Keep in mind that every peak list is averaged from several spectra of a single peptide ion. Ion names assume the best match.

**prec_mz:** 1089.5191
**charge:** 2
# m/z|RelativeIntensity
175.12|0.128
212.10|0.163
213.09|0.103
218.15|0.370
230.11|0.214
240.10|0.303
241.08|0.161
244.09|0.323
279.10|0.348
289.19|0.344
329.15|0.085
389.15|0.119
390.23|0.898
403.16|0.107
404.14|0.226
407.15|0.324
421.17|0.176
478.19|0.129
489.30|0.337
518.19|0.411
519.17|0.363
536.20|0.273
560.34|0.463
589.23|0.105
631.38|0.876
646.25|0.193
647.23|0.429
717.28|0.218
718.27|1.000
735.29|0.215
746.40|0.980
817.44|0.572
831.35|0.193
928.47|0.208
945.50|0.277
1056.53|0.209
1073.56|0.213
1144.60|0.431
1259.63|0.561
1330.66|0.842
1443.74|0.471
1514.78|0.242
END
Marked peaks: 718.27 [b6-NH3] | 746.40 [y8] | 390.23 [y4] | 631.38 [y7] | 1330.66 [y14] | 817.44 [y9] | 1259.63 [y13] | 1443.74 [y15] | 560.34 [y6] | 1144.60 [y12] | 647.23 [b5-NH3] | 518.19 [b4-H2O] | 218.15 [y2] | 519.17 [b4-NH3] | 279.10 [internal-YD] | 289.19 [y3] | 489.30 [y5] | 407.15 [internal-YDQ] | 244.09 [internal-DQ] | 240.10 [b2-H2O] | 945.50 [y10] | 536.20 [b4] | 1514.78 [y16] | 404.14 [b3-NH3] | 717.28 [b6-H2O] | 735.29 [b6] | 230.11 [a2] | 1073.56 [y11] | 1056.53 [y11-NH3] | 928.47 [y10-NH3] | 646.25 [b5-H2O] | 831.35 [b7-NH3] | 421.17 [b3] | 241.08 [b2-NH3] | 478.19 [internal-YDQA] | 403.16 [b3-H2O] | 329.15 [internal-AN[+0.9840]AA]
Leading candidate: QEYDQALADAQQAN[+0.9840]AAVTAAK (prob. 99%)
PTMs: deamidation on N14
Monoisotopic mass: 2177.0237 Da
Explained intensity: 96%
Bonds covered: 17 of 20
Order not shown by the fragments: Q1-Y3, A20-K21

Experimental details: Sample source (organism): Escherichia coli. Fragmented using HCD.